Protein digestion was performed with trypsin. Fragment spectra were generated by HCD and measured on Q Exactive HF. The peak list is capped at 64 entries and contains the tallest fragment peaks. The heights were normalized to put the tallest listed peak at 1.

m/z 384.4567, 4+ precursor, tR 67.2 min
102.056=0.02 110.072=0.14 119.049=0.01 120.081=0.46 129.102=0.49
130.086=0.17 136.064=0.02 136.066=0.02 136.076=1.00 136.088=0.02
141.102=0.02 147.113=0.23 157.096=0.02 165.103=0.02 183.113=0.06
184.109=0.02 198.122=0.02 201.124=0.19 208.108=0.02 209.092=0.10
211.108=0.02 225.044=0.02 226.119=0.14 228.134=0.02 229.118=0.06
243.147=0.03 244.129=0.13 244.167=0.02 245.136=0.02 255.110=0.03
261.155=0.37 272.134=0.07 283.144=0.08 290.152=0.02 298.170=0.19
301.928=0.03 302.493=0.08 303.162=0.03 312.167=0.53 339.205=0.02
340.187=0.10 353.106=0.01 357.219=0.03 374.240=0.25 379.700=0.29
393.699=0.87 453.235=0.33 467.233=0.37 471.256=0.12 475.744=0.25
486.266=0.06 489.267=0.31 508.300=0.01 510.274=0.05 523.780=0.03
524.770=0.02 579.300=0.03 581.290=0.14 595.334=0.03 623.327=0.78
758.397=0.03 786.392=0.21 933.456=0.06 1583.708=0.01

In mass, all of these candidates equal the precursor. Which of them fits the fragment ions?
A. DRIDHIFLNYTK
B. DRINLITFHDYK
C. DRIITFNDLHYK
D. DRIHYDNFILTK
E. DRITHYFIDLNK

Answer E: DRITHYFIDLNK. For the b and y ions, the match counts are 2 for A, 2 for B, 2 for C, 3 for D and 15 for E.

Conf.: 0.99
Matched peaks:
y1	147.113
y2	261.155
y3	374.240
y4	489.267
y4++	245.136
b2	272.134
b4	486.266
b5	623.327
b5++	312.167
b6	786.392
b6++	393.699
b7	933.456
b7++	467.233
b8++	523.780
b9++	581.290
y1-H2O	129.102
y1-NH3	130.086
y2-H2O	243.147
y2-NH3	244.129
y4-H2O	471.256
b2-NH3	255.110
b3-H2O++	184.109
b5-H2O++	303.162
a5	595.334
a6	758.397
int(ID-CO)	201.124
int(LN)	228.134
int(ID)	229.118
int(RITH)	508.300
H immonium	110.072
F immonium	120.081
Y immonium	136.076